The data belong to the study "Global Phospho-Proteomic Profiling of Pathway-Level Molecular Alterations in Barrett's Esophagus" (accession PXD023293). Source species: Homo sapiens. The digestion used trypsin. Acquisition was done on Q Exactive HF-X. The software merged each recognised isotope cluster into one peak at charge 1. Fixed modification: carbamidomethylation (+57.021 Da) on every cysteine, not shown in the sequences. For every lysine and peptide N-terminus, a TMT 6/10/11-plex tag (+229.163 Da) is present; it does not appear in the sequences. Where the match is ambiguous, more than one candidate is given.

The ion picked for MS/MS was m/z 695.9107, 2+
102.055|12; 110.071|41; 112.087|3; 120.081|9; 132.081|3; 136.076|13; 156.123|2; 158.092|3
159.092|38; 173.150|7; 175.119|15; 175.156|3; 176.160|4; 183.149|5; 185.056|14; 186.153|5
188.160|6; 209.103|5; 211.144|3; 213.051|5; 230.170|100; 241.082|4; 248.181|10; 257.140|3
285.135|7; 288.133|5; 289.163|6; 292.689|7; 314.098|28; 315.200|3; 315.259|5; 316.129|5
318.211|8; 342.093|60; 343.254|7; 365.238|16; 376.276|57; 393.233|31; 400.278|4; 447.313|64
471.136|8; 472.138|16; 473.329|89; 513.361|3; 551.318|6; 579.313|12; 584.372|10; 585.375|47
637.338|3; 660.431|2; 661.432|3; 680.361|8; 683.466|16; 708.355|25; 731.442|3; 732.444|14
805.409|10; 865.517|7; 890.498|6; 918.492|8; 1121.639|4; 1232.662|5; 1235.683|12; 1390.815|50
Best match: YWEPIPK - confident, 98%
Formula: C63[13C]8H105N11[15N]2O15
Precursor mass error: +0.5 ppm
Source protein: Nurim (NRM, Q8IXM6)
Position in protein: 115-121
Taxon: Homo sapiens
Observed mass: 1389.807 Da
Peak identities: 102.055 imm E, 136.076 imm Y, 159.092 imm W, 230.170 whole tag, 365.238 a1, 376.276 y1, 393.233 b1, 473.329 y2, 551.318 a2, 579.313 b2, 680.361 a3, 683.466 y4, 708.355 b3, 805.409 b4, 890.498 a5, 918.492 b5, 1390.815 p